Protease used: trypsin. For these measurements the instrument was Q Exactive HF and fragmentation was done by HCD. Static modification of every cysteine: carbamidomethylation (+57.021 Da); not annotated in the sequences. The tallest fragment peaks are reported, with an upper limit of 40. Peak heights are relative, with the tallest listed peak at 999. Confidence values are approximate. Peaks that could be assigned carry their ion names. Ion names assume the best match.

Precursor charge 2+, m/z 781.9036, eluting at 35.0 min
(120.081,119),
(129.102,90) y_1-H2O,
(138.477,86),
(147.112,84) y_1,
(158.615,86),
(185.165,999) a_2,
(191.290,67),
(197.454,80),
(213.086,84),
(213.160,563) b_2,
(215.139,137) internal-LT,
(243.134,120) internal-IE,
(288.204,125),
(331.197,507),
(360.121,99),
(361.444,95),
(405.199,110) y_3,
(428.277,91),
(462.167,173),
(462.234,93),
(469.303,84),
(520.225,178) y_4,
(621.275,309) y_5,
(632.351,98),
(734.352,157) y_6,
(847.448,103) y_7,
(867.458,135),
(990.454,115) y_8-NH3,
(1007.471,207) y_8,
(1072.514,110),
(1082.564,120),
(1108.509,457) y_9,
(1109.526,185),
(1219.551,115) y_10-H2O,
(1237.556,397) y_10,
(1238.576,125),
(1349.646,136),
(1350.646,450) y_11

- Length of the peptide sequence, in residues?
  A total of 13 residues.

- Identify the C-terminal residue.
  It is lysine (K).

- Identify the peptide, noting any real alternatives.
  * VIIETCLLTDEEK (99%)

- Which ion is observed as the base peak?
  m/z 185.165: a_2, the first 2 residues (VI), charge 1+, minus CO.

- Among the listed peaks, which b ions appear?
  b2.

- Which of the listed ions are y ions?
  y1, y3, y4, y5, y6, y7, y8, y9, y10 and y11.

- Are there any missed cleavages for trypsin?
  None were missed.